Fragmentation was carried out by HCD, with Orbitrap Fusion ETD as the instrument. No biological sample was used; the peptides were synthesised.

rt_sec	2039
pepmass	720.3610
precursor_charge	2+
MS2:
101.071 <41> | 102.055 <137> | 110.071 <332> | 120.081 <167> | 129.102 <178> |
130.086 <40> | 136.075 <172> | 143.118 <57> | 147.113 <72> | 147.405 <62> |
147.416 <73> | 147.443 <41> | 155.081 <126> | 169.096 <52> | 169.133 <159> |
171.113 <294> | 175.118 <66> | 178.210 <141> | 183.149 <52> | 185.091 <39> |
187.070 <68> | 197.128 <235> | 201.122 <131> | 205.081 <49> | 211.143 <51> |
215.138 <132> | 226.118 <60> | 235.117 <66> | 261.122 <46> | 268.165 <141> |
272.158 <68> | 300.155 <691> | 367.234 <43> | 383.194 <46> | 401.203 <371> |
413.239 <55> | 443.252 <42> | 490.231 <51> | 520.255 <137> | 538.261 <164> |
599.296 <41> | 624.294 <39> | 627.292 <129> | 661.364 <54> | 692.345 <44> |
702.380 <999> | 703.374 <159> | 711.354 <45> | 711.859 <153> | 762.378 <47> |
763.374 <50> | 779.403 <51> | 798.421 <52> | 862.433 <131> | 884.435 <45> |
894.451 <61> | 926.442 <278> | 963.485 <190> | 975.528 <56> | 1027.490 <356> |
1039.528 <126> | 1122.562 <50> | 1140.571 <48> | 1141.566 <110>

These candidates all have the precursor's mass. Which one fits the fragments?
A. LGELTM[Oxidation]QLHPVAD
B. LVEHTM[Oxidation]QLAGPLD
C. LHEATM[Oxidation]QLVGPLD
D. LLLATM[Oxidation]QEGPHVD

A, peptide LGELTM[Oxidation]QLHPVAD. b and y ions matched in the spectrum: 11 for A, 3 for B, 3 for C and 0 for D.

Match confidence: 0.99
What each peak is:
300.155	b3
401.203	y4
1027.490	y9
110.071	imm(H)
171.113	b2
926.442	y8
197.128	int(PV)
963.485	y9-CH4SO
538.261	y5
169.133	int(PV-CO)
268.165	int(PVA)
102.055	imm(E)
215.138	int(LT)
862.433	y8-CH4SO
1039.528	b9
272.158	a3
187.070	y2-H2O
235.117	int(HP)
143.118	a2
975.528	b9-CH4SO
413.239	b4
490.231	int(LTM[Oxidation]Q)
779.403	y7
1122.562	y10-H2O
205.081	y2
1140.571	y10
762.378	y7-NH3
383.194	y4-H2O
711.354	parent-H2O 2+
101.071	imm(Q)